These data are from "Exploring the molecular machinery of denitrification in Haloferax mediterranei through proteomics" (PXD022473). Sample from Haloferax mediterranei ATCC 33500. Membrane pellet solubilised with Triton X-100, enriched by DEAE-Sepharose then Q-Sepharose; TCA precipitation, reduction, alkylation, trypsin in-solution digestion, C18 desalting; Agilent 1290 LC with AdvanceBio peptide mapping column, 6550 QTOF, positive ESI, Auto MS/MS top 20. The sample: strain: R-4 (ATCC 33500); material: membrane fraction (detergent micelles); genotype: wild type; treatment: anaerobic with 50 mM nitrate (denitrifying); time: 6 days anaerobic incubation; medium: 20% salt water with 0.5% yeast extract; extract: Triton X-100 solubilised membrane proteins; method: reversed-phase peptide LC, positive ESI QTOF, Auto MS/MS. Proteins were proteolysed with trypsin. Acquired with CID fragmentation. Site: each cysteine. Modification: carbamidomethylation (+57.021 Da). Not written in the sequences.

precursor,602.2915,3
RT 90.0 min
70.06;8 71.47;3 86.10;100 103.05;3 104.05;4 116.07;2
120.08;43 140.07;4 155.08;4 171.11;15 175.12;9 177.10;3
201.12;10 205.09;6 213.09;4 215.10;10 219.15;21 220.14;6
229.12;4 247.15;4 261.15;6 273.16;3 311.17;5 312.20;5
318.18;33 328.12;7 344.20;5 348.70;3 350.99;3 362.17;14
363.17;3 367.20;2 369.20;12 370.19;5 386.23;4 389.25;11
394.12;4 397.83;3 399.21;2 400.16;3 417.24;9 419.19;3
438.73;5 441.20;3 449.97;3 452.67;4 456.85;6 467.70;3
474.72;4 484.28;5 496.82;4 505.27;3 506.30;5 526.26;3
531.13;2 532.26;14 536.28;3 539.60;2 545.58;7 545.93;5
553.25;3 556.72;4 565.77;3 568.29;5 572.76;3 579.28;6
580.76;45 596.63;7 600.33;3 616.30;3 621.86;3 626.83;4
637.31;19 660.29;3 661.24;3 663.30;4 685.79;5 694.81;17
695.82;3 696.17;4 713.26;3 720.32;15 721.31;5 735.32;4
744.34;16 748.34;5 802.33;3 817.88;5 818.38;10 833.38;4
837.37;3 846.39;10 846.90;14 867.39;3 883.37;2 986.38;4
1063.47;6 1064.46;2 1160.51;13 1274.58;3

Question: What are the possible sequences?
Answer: LGFVDLPDDLGMYGHR
Reliability: firm

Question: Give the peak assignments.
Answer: imm. P = 70.06; imm. L/I = 86.10; imm. M = 104.05; imm. F = 120.08; b2 = 171.11; y1 = 175.12; internal DL-CO = 201.12; internal PD = 213.09; internal DL = 229.12; b3 = 318.18; internal FVD = 362.17; y3 = 369.20; b4 = 417.24; internal GFVD = 419.19; y8^2+ = 474.72; y4 = 532.26; y10^2+ = 580.76; y11^2+ = 637.31; y5 = 663.30; y12^2+ = 694.81; y6 = 720.32; y13^2+ = 744.34; y14^2+ = 817.88; y14^2+ M+1 = 818.38; y15-H2O^2+ = 837.37; y15^2+ = 846.39; y9 = 1063.47; y10 = 1160.51

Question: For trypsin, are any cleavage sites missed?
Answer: The peptide contains none.

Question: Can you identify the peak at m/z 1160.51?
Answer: m/z 1160.51: y10, the last 10 residues (PDDLGMYGHR), charge 1+.

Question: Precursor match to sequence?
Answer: m/z calculated: 602.2944. Resulting error: -4.8 ppm.